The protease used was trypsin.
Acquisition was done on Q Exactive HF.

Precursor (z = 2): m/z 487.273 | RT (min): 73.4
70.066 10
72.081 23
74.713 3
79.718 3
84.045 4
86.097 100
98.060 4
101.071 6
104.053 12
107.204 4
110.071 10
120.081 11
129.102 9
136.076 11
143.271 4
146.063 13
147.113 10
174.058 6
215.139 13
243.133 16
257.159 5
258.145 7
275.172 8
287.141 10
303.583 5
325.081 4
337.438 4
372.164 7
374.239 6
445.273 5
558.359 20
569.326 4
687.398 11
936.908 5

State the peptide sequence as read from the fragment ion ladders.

In neutral form, the 2+ precursor at m/z 487.273 has a mass of 972.531 Da.

y series, C-terminal end first, starting from the mass of water plus a proton (19.018):
y1 147.113: +128.095 = K
y2 275.172: +128.059 = Q
y3 374.239: +99.067 = V
y4 445.273: +71.034 = A
y5 558.359: +113.086 = L/I
y6 687.398: +129.039 = E
From the last y ion to the whole peptide (MH+): 286.14 = residues left unassigned

The b ions, taken from the N-terminus, build up from a proton (1.007):
b1 174.058: +173.051 = M with the terminal +42.01
b2 287.141: +113.083 = L/I

Spectrum assigned to [Acetyl]-MLELAVQK (calc. 972.531 Da). The ladders do not distinguish L from I.

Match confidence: firm, 99%
Labelled peaks:
- imm L/I, 86.097
- imm V, 72.081
- y5+, 558.359
- internal LE, 243.133
- internal LE-CO, 215.139
- a1+, 146.063
- imm M, 104.053
- y6+, 687.398
- b2+, 287.141
- y1+, 147.113
- y1-H2O+, 129.102
- y2+, 275.172
- y2-NH3+, 258.145
- b1+, 174.058
- y3+, 374.239
- imm Q, 101.071
- y4+, 445.273
- y2-H2O+, 257.159
- imm E-H2O, 84.045